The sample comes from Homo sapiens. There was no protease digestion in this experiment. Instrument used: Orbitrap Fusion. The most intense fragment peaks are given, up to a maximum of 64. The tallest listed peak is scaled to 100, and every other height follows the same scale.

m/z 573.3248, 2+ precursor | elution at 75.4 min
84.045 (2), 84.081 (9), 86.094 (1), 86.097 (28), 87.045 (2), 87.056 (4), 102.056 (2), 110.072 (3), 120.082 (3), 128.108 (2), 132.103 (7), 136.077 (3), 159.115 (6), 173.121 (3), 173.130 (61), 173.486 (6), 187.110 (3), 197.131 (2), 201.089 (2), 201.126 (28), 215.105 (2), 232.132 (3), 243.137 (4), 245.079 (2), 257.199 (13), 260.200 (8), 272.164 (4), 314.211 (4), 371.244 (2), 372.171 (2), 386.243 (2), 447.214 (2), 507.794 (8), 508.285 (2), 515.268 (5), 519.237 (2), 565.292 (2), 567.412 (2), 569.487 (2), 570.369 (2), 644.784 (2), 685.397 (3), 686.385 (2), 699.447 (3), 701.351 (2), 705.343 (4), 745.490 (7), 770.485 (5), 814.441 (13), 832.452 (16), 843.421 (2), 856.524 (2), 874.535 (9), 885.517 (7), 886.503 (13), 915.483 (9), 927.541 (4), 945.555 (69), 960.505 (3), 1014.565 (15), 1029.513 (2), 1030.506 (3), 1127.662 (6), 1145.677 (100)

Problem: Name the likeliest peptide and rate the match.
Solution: SILGKSLADEL, 0.99

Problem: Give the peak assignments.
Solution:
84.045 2 E-H2O immonium
84.081 9 K-NH3 immonium
86.094 1 unassigned
86.097 28 L/I immonium
87.045 2 unassigned
87.056 4 unassigned
102.056 2 E immonium
110.072 3 unassigned
120.082 3 unassigned
128.108 2 unassigned
132.103 7 y1
136.077 3 unassigned
159.115 6 unassigned
173.121 3 unassigned
173.130 61 a2
173.486 6 unassigned
187.110 3 unassigned
197.131 2 unassigned
201.089 2 unassigned
201.126 28 b2
215.105 2 unassigned
232.132 3 unassigned
243.137 4 y2-H2O
245.079 2 unassigned
257.199 13 unassigned
260.200 8 unassigned
272.164 4 unassigned
314.211 4 b3
371.244 2 unassigned
372.171 2 unassigned
386.243 2 int(LGKS)
447.214 2 y4
507.794 8 unassigned
508.285 2 unassigned
515.268 5 unassigned
519.237 2 unassigned
565.292 2 unassigned
567.412 2 unassigned
569.487 2 unassigned
570.369 2 unassigned
644.784 2 unassigned
685.397 3 unassigned
686.385 2 unassigned
699.447 3 b7
701.351 2 unassigned
705.343 4 unassigned
745.490 7 unassigned
770.485 5 b8
814.441 13 y8-H2O
832.452 16 y8
843.421 2 unassigned
856.524 2 unassigned
874.535 9 unassigned
885.517 7 b9
886.503 13 unassigned
915.483 9 unassigned
927.541 4 unassigned
945.555 69 unassigned
960.505 3 unassigned
1014.565 15 b10
1029.513 2 unassigned
1030.506 3 unassigned
1127.662 6 unassigned
1145.677 100 unassigned
Further peaks fit a co-eluting peptide: SLAETTGLIKL, charge 2, m/z 573.34; its peaks: y2 260.200, b3 272.164, y7 745.490, y8 874.535, b9 886.503